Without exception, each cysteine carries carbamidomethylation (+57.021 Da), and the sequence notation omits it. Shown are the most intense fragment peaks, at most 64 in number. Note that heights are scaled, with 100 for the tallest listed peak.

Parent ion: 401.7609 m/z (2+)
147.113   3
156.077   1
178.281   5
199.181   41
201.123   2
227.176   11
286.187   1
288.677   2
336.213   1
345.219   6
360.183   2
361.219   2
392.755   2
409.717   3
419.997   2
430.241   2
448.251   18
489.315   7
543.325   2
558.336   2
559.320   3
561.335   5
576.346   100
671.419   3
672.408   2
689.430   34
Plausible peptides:
1) ILSSVRK, 95%
Modifications: none
Calculated mass: 801.5072 Da
Precursor mass error: +0.0 ppm
Explained intensity: 85%
Bond coverage: 4 of 6
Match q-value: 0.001
Protein: Cell division control protein 6 homolog (CDC6, Q99741)
Protein positions: 120-126
Organism: Homo sapiens
Interpreted peaks:
| m/z | ion |
|---|---|
| 147.11 | y1 +K |
| 489.32 | y4 +SVR |
| 576.35 | y5 +S |
| 288.68 | y5 2+ |
| 689.43 | y6 +L |
| 345.22 | y6 2+ |
| 227.18 | b2 +IL |
| 286.19 | y2-NH3 |
| 558.34 | y5-H2O |
| 559.32 | y5-NH3 |
| 671.42 | y6-H2O |
| 672.41 | y6-NH3 |
| 336.21 | y6-H2O 2+ |
| 199.18 | a2 |
| 392.76 | prec-H2O 2+ |
| 201.12 | internal LS |
| 430.24 | internal SSVR |

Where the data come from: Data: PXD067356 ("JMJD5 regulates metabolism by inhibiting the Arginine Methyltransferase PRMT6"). Organisms in this study: Homo sapiens and Mus musculus. Conditions of this sample: genotype: JMJD5 wild type. Proteolytic enzyme: trypsin. Mass spectrometer: Orbitrap Fusion Lumos. Fragmentation method: HCD.